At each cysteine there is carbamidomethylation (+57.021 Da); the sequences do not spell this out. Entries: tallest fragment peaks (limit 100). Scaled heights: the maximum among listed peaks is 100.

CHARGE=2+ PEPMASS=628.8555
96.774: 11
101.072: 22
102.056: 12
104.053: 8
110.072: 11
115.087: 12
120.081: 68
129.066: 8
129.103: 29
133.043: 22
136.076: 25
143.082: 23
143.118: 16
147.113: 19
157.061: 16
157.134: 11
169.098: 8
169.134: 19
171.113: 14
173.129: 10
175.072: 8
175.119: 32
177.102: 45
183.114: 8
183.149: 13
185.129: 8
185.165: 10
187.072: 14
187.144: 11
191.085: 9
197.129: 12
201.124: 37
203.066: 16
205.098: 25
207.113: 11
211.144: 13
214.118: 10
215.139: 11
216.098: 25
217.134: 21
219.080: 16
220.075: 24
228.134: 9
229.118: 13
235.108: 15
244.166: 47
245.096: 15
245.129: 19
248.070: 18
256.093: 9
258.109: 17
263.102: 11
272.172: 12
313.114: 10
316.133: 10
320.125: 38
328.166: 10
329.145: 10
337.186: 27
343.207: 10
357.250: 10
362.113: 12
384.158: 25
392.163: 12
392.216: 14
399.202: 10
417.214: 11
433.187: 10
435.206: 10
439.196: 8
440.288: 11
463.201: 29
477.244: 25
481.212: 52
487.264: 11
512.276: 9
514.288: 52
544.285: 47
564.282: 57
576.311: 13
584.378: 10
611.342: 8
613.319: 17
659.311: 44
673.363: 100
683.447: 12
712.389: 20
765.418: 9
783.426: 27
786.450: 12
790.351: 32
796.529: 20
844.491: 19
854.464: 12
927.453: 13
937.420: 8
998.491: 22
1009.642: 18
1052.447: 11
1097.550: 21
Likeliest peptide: CSGGVLVQVLPK (good)
Mods: only the fixed ones | Elemental formula: C55H97N15O16S | Precursor mass error: +0.5 ppm | Intensity explained: 14% | Bond coverage: 8 of 11 | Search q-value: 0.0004 | Precursor neutral mass: 1255.696 Da | Residues the ladder does not order: C1-S2, Q8-V9
Annotated peaks: 147.113 [y1+]; 244.166 [y2+]; 357.250 [y3+]; 584.378 [y5+]; 683.447 [y6+]; 796.529 [y7+]; 1009.642 [y10+]; 248.070 [b2+]; 362.113 [b4+]; 129.103 [y1-H2O+]; 133.043 [a1+]; 220.075 [a2+]; 101.072 [imm Q]

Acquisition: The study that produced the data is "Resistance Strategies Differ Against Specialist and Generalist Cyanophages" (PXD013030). Experimental condition: organism: Synechococcus; treatment: cyanophage infection. Protease for the digest: trypsin. The measurements used Q Exactive as the mass spectrometer and HCD for fragmentation.